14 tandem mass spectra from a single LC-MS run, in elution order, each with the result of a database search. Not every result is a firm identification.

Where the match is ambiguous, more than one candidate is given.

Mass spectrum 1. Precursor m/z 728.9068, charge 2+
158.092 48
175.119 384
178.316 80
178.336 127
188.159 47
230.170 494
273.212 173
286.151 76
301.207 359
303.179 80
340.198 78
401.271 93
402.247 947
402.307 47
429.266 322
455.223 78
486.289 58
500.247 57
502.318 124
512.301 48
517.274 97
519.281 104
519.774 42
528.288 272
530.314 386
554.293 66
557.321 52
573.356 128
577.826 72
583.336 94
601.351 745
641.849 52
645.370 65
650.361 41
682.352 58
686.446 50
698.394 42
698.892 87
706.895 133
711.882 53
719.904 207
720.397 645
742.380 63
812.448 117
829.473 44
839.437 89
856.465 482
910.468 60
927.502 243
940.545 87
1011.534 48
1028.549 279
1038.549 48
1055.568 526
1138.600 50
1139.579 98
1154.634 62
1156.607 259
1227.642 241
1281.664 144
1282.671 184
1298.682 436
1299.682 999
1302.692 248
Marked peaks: none made
Matches: no confident match
Precursor neutral mass: 1455.799 Da

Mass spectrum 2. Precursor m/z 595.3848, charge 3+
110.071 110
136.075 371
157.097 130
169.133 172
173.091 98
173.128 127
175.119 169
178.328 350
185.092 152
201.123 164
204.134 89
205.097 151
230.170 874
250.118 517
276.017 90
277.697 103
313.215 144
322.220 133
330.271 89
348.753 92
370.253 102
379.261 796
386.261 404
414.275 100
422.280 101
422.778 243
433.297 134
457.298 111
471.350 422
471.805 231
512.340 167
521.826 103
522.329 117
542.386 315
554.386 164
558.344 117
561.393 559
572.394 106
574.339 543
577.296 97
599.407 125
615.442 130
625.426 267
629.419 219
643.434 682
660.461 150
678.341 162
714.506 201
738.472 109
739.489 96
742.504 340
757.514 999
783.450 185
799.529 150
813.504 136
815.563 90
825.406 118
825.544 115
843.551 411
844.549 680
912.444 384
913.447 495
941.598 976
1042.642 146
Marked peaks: none made
Matches: unassigned
Precursor neutral mass: 1783.133 Da

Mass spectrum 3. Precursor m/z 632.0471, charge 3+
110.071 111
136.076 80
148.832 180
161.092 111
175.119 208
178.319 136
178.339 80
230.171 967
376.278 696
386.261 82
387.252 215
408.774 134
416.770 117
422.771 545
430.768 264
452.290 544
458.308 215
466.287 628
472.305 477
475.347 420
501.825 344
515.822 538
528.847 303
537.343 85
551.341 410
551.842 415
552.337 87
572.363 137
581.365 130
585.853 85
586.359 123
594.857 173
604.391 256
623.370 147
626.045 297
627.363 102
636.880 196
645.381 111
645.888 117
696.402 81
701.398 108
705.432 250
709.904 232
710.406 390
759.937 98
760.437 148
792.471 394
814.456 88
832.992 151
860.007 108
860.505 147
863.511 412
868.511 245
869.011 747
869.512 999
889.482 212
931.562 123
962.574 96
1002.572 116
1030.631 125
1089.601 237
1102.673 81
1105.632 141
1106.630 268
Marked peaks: 230.17 (tag ion) | 376.28 (y1) | 466.29 (b5 2+) | 515.82 (b6 2+) | 475.35 (y2) | 551.84 (b7 2+ isotope) | 863.51 (y6) | 551.34 (b7 2+) | 792.47 (y5) | 710.41 (b10 2+ isotope) | 626.05 (precursor-NH3 3+) | 430.77 (b4 2+) | 604.39 (y3) | 705.43 (y4) | 709.90 (b10 2+) | 387.25 (b3 2+) | 594.86 (b8 2+) | 1030.63 (b6) | 931.56 (b5) | 586.36 (b8-H2O 2+ isotope) | 645.89 (b9 2+ isotope) | 645.38 (b9 2+) | 962.57 (y7) | 585.85 (b8-H2O 2+)
Matches: {"[+229.1629]-GK[+229.1629]ESAVASTEVK[+229.1629] as its M+1 isotope": "99%"}
Share of listed intensity explained: 48%
Protein's organism: Homo sapiens
Precursor neutral mass: 1893.119 Da (M+1 peak)

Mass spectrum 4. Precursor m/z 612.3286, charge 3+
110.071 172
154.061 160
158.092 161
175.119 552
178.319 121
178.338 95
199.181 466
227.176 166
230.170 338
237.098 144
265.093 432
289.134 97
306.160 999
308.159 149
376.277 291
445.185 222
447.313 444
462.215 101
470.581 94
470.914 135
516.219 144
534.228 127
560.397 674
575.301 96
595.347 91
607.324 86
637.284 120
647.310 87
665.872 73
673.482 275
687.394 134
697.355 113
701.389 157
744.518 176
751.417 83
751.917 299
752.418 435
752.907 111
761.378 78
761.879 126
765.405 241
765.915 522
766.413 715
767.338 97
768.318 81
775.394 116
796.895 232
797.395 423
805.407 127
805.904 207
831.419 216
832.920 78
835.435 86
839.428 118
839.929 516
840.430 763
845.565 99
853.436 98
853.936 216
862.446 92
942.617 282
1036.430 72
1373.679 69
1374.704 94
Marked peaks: 306.16 (y2) | 175.12 (y1) | 199.18 (a2) | 230.17 (tag ion) | 227.18 (b2) | 158.09 (y1-NH3) | 637.28 (y5) | 289.13 (y2-NH3)
Matches: {"LLAEK[+229.1629]EREMAEMR": "60%"}
Precursor neutral mass: 1833.964 Da

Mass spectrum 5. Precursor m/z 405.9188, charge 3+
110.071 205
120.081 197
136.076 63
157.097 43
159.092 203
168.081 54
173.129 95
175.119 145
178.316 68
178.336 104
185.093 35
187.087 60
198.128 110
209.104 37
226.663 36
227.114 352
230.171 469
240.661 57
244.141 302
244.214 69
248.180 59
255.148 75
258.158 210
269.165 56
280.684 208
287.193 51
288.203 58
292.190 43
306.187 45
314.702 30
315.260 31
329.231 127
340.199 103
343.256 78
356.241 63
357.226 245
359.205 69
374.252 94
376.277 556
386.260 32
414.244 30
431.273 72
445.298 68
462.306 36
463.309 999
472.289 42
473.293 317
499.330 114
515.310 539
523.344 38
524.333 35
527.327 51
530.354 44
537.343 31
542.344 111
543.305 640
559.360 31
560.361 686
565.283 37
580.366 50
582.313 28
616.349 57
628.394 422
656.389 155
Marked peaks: 463.31 (y2) | 560.36 (y3) | 543.31 (b4) | 376.28 (y1) | 515.31 (a4) | 230.17 (tag ion) | 628.39 (a5) | 227.11 (b2-NH3) | 244.14 (b2) | 357.23 (b3) | 280.68 (y3 2+) | 159.09 (imm(W)) | 656.39 (b5) | 329.23 (a3) | 340.20 (b3-NH3) | 445.30 (y2-H2O) | 157.10 (int(PS-CO)) | 185.09 (int(PS))
Matches: {"SRLWLPSK[+229.1629]": "99%"}
Share of listed intensity explained: 64%
Protein's organism: Homo sapiens
Precursor neutral mass: 1214.735 Da

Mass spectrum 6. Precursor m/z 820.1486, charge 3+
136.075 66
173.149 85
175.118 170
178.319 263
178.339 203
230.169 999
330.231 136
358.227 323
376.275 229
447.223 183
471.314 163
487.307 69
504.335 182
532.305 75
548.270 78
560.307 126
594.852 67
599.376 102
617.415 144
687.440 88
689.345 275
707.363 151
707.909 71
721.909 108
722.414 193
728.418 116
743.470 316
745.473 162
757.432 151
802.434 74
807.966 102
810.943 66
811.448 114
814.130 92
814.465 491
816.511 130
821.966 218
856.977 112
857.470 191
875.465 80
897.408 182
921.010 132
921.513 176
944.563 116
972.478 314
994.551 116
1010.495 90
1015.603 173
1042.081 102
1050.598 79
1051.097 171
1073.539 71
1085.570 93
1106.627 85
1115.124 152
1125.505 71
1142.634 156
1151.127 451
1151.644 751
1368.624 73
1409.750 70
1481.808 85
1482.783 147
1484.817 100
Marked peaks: 230.17 (tag ion) | 814.47 (precursor-NH3 3+ isotope) | 358.23 (b1) | 743.47 (y9 2+) | 972.48 (b6) | 376.28 (y1) | 722.41 (b8 2+ isotope) | 857.47 (b5) | 504.34 (y2) | 921.51 (y12-NH3 2+) | 1015.60 (y7) | 1051.10 (y14 2+ isotope) | 471.31 (b2) | 745.47 (y4) | 757.43 (b9 2+) | 617.42 (y3) | 330.23 (a1) | 921.01 (b12 2+) | 816.51 (y5) | 728.42 (b4) | 944.56 (y6) | 856.98 (b11 2+) | 721.91 (b8 2+) | 599.38 (b3) | 1042.08 (y14-NH3 2+) | 1085.57 (b7) | 814.13 (precursor-NH3 3+) | 1050.60 (y14 2+) | 487.31 (y2-NH3)
Matches: {"[+229.1629]-QLQEEDLK[+229.1629]AQAQLQK[+229.1629] as its M+1 isotope": "99%"}
Share of listed intensity explained: 53%
Protein's organism: Homo sapiens
Precursor neutral mass: 2457.424 Da (M+1 peak)

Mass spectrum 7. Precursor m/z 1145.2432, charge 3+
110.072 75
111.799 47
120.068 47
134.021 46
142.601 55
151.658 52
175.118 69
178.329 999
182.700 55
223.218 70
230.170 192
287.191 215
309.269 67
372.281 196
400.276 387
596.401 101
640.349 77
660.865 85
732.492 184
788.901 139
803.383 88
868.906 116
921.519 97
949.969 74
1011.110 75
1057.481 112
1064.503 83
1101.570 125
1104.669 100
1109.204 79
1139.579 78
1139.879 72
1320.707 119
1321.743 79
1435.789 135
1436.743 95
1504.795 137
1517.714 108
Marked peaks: 400.28 (b2) | 287.19 (b1) | 372.28 (a2) | 230.17 (tag ion) | 732.49 (y4) | 1320.71 (y10) | 596.40 (b4) | 1104.67 (y8) | 921.52 (b7) | 660.87 (y10 2+) | 1139.58 (y18-H2O 2+) | 110.07 (imm(H)) | 175.12 (y1)
Matches: {"[+229.1629]-GIPVMGHSEGIC[+57.0215]HMYVDSEASVDK[+229.1629]VTR as its M+1 isotope": "90%"}
Share of listed intensity explained: 39%
Protein's organism: Homo sapiens
Precursor neutral mass: 3432.708 Da (M+1 peak)

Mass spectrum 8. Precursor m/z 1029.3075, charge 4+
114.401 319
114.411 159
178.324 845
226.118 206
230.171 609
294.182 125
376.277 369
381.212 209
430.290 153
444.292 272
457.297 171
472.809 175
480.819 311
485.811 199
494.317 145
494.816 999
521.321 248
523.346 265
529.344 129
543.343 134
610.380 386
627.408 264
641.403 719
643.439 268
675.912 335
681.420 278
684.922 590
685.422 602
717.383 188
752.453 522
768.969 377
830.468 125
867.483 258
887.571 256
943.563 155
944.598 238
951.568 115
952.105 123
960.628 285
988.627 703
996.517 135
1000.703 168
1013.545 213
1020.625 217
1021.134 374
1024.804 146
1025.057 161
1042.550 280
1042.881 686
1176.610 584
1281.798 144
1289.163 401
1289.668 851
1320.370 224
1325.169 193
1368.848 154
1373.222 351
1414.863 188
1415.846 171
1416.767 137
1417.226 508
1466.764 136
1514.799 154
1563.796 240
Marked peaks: 494.82 (b5 2+) | 1289.67 (y21 2+ isotope) | 641.40 (b8 2+) | 988.63 (b5) | 1042.88 (y27 3+ isotope) | 230.17 (tag ion) | 685.42 (b9 2+ isotope) | 684.92 (b9 2+) | 1176.61 (y19 2+) | 752.45 (y5) | 1289.16 (y21 2+) | 610.38 (y3) | 768.97 (b11 2+) | 376.28 (y1) | 1373.22 (y23 2+) | 675.91 (b9-H2O 2+) | 960.63 (a5) | 1042.55 (y27 3+) | 681.42 (y4) | 444.29 (b4 2+) | 523.35 (y2) | 867.48 (y6) | 887.57 (b4) | 226.12 (int(PQ)) | 485.81 (b5-H2O 2+) | 1025.06 (precursor-NH3 4+ isotope) | 1514.80 (y26 2+) | 1368.85 (b9) | 1024.80 (precursor-NH3 4+) | 1281.80 (b8) | 996.52 (y7) | 543.34 (b6 2+) | 294.18 (int(PPV))
Matches: {"[+229.1629]-AK[+229.1629]TQTPPVSPAPQPTEERLPSSPVYEDAASFK[+229.1629] as its M+1 isotope": "90%"}
Share of listed intensity explained: 64%
Protein's organism: Homo sapiens
Precursor neutral mass: 4113.201 Da (M+1 peak)

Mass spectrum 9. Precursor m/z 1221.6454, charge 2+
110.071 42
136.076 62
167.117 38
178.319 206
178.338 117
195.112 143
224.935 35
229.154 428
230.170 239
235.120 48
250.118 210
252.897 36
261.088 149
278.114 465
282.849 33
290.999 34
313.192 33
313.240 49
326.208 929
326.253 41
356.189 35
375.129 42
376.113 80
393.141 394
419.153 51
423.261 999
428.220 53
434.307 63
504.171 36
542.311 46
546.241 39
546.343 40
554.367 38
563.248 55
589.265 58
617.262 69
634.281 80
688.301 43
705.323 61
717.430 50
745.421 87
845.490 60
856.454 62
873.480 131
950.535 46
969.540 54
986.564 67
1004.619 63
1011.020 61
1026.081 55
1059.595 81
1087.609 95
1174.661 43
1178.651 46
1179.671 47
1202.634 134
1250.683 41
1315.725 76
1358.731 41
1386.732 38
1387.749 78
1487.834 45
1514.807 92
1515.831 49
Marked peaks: 423.26 (y4) | 326.21 (y3) | 278.11 (b2) | 229.15 (y2) | 393.14 (b3) | 230.17 (tag ion) | 250.12 (a2) | 261.09 (b2-NH3) | 195.11 (int(PP)) | 745.42 (int(YSK[+229.1629]H)) | 634.28 (b6) | 376.11 (b3-NH3) | 617.26 (b6-NH3) | 1004.62 (y7) | 136.08 (imm(Y)) | 705.32 (b7) | 563.25 (b5) | 235.12 (int(HP)) | 688.30 (b7-NH3) | 110.07 (imm(H)) | 375.13 (b3-H2O) | 167.12 (int(PP-CO))
Matches: {"NYDIGAALDTIQYSK[+229.1629]HPPPL": "90%"}
Share of listed intensity explained: 65%
Protein's organism: Homo sapiens
Precursor neutral mass: 2441.276 Da

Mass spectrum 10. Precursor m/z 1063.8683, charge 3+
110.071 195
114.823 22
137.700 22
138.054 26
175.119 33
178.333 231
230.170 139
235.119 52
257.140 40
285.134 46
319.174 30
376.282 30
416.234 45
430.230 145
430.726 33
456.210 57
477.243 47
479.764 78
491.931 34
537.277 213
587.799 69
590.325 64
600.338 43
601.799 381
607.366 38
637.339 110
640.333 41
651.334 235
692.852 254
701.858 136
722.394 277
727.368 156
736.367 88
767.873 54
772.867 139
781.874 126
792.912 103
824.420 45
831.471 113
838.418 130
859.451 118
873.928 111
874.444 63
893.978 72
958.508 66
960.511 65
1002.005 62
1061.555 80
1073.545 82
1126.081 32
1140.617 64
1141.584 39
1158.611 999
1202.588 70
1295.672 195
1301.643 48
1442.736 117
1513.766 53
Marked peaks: 1158.61 (y11) | 601.80 (b8 2+) | 722.39 (b4) | 692.85 (b10-H2O 2+) | 651.33 (b9 2+) | 537.28 (b7 2+) | 1295.67 (y12) | 110.07 (imm(H)) | 430.23 (b5 2+) | 230.17 (tag ion) | 772.87 (b11-H2O 2+) | 701.86 (b10 2+) | 838.42 (b12 2+) | 781.87 (b11 2+) | 859.45 (b5) | 1442.74 (y13) | 831.47 (y8) | 873.93 (b13 2+) | 1073.55 (b7) | 1061.56 (y10) | 479.76 (b6 2+) | 1202.59 (b8) | 958.51 (b6) | 960.51 (y9) | 590.33 (y6) | 456.21 (int(PTEQ)) | 1513.77 (y14) | 235.12 (int(HP)) | 1301.64 (b9) | 477.24 (y5) | 285.13 (int(FH)) | 416.23 (y8 2+) | 257.14 (int(FH-CO)) | 1141.58 (y11-NH3) | 607.37 (b3) | 175.12 (y1) | 319.17 (y3)
Matches: {"[+229.1629]-TLYDHVDEVTC[+57.0215]LAFHPTEQILASGSR as its M+1 isotope": "99%"}
Share of listed intensity explained: 78%
Protein's organism: Homo sapiens
Precursor neutral mass: 3188.583 Da (M+1 peak)

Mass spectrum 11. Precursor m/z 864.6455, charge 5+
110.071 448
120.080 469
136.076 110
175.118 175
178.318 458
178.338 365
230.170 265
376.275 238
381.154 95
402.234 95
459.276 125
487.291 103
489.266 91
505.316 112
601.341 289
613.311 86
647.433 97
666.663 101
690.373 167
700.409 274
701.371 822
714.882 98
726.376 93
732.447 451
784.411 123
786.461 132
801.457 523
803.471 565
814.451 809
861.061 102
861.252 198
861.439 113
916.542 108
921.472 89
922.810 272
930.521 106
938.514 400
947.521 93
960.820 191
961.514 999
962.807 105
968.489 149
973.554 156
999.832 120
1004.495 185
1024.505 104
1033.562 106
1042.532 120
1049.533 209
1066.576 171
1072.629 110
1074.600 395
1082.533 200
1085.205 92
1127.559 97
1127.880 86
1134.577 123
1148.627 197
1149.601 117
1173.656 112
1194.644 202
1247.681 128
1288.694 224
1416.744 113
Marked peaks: 961.51 (b6) | 701.37 (b4) | 814.45 (b5) | 801.46 (y7) | 120.08 (imm(F)) | 110.07 (imm(H)) | 938.51 (y8) | 1074.60 (b7) | 601.34 (y5) | 700.41 (y6) | 230.17 (tag ion) | 1288.69 (b9) | 1049.53 (y9-NH3) | 1194.64 (y10) | 960.82 (b20 3+) | 1004.50 (b21 3+) | 175.12 (y1) | 1066.58 (y9) | 784.41 (y13 2+) | 1416.74 (b10) | 1173.66 (b8) | 136.08 (imm(Y)) | 1127.56 (b24 3+) | 381.15 (int(DQH)) | 489.27 (int(DIFI)) | 921.47 (y8-NH3)
Matches: {"[+229.1629]-LNEDIFIVDQHATDEK[+229.1629]YNFEMLQQHTVLQGQR as its M+1 isotope": "98%"}
Share of listed intensity explained: 56%
Protein's organism: Homo sapiens
Precursor neutral mass: 4318.191 Da (M+1 peak)

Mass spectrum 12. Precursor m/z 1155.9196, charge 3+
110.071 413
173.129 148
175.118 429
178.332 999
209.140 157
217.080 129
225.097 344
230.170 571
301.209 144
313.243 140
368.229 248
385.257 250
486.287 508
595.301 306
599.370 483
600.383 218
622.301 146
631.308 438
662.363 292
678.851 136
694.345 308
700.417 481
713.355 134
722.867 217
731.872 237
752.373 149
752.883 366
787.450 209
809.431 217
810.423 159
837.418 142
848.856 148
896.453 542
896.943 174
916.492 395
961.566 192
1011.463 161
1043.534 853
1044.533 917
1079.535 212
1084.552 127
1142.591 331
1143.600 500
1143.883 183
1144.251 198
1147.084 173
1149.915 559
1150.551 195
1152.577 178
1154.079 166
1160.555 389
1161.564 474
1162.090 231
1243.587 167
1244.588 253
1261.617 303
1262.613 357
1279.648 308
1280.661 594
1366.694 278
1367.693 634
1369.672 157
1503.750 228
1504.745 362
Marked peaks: 1044.53 (y9 isotope) | 1043.53 (y9) | 1367.69 (y12 isotope) | 1280.66 (y11 isotope) | 230.17 (tag ion) | 896.45 (y8) | 486.29 (b3) | 1143.60 (y21-H2O 2+) | 599.37 (b4) | 700.42 (b5) | 1161.56 (b20 2+) | 175.12 (y1) | 110.07 (imm(H)) | 916.49 (b7) | 1160.56 (b9) | 1504.75 (y13 isotope) | 1262.61 (y11-NH3) | 225.10 (int(HS)) | 1142.59 (y10) | 1279.65 (y11) | 1261.62 (b10) | 662.36 (y6) | 1366.69 (y12) | 1244.59 (b10-NH3) | 385.26 (y3) | 368.23 (y3-NH3) | 1503.75 (y13) | 809.43 (y7) | 787.45 (b6) | 1152.58 (y21 2+) | 1243.59 (b10-H2O) | 752.37 (y13 2+) | 301.21 (b1) | 217.08 (int(SE)) | 1084.55 (b19-NH3 2+)
Matches: {"[+229.1629]-AGQLTSEEDTLSLVTADHSHVFSFGGYPLR as its M+2 isotope": "99%"}
Share of listed intensity explained: 65%
Precursor neutral mass: 3464.737 Da (M+2 peak)

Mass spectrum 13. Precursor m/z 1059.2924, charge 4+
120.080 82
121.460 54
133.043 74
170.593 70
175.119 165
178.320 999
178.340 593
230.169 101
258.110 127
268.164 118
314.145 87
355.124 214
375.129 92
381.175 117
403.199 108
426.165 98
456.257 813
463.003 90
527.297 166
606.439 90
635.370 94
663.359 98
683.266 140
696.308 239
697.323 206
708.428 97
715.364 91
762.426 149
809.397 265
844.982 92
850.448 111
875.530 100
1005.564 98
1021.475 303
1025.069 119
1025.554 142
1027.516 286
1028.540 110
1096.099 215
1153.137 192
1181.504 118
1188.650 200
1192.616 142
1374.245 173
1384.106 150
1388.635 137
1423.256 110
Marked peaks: 456.26 (y4) | 1096.10 (b17 2+) | 527.30 (y5) | 175.12 (y1) | 762.43 (b5) | 1388.64 (y12) | 1025.07 (b15 2+) | 1423.26 (b23 2+) | 230.17 (tag ion) | 875.53 (b6) | 663.36 (b4) | 635.37 (a4) | 715.36 (y7) | 314.15 (int(ANQ)) | 120.08 (imm(F))
Matches: {"[+229.1629]-SFAQVLELSAEASK[+229.1629]EAALANQEVWEETQGMAPPSR as its M+1 isotope": "70%", "[+229.1629]-SFAQVLELSAEASK[+229.1629]EAALAN[+0.9840]QEVWEETQGMAPPSR": "15%"}
The extra dalton could be deamidation or an isotope peak.
Protein's organism: Homo sapiens
Precursor neutral mass: 4233.140 Da (M+1 peak)

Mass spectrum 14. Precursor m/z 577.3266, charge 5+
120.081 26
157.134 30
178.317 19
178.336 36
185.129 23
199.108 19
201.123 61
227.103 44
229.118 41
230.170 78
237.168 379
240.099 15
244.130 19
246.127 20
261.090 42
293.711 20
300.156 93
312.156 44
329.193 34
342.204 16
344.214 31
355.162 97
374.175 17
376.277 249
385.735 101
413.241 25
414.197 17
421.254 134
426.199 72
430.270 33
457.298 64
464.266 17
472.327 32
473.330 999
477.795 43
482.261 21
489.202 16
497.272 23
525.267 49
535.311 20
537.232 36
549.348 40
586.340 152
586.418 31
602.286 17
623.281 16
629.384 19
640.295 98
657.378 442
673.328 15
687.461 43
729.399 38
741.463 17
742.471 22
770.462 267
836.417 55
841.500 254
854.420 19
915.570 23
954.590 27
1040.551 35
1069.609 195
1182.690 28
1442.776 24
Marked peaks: 473.33 (y2) | 657.38 (b4) | 237.17 (y2 2+) | 770.46 (b5) | 841.50 (b6) | 376.28 (y1) | 1069.61 (b8) | 586.34 (b3) | 640.30 (int(PEQAVD)) | 355.16 (int(PEQ)) | 300.16 (int(ALD)) | 230.17 (tag ion) | 426.20 (int(PEQA)) | 457.30 (b2) | 201.12 (int(LD-CO)) | 525.27 (int(PEQAV)) | 227.10 (int(EP)) | 687.46 (y4) | 261.09 (int(ME)) | 229.12 (int(LD)) | 344.21 (b1) | 586.42 (y3) | 157.13 (int(AL-CO)) | 1182.69 (b9) | 954.59 (b7) | 413.24 (int(LALD)) | 1442.78 (b11) | 185.13 (int(AL)) | 915.57 (y6) | 742.47 (a5) | 293.71 (y3 2+) | 199.11 (int(EP-CO)) | 629.38 (a4) | 374.18 (int(LME)) | 414.20 (int(QAVD)) | 489.20 (int(DLME)) | 342.20 (int(LDL))
Matches: {"[+229.1629]-NLEALALDLMEPEQAVDLTLPK[+229.1629] as its M+1 isotope": "99%"}
Share of listed intensity explained: 82%
Protein's organism: Homo sapiens
Precursor neutral mass: 2881.597 Da (M+1 peak)

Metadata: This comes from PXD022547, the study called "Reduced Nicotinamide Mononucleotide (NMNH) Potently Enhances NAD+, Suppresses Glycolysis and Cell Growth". Organism: Homo sapiens. The sample: material: cultured cells. Digestion of the proteins employed trypsin. Instrument and fragmentation method: Orbitrap Fusion Lumos, HCD.